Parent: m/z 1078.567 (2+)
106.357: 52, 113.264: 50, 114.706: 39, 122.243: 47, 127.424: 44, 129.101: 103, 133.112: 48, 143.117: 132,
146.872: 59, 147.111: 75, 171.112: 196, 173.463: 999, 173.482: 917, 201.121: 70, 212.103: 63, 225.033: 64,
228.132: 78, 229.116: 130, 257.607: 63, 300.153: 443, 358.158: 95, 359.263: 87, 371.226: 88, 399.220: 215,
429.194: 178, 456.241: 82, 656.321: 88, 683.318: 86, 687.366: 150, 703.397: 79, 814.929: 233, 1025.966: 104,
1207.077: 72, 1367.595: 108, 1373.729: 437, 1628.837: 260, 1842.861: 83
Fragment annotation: y1-H2O at 129.101 | a2 at 143.117 | y1 at 147.111 | b2 at 171.112 | b3 at 300.153 | int(EVE) at 358.158 | y3 at 359.263 | a4 at 371.226 | b4 at 399.220 | y12^2 at 687.366 | y6-NH3 at 703.397 | y15^2 at 814.929 | y12 at 1373.729 | y15 at 1628.837
What it could be: {"AVEVEPSAPNLNTNDVFVLK": 0.90}
Formula: C96H154N24O32; Theoretical neutral mass: 2155.1161 Da; Explained intensity: 42%; Neutral mass: 2155.119 Da; Residues whose order the peaks leave open: A1-V2, P6-A8, P9-F17, V18-L19

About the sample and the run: The biological material was derived from Labeo rohita. Conditions of this sample: material: intestine tissue; treatment: vehicle (PBS injection); time: 48 hours post infection. Proteins were digested with trypsin. Spectra were acquired by HCD fragmentation; the instrument was Orbitrap Fusion.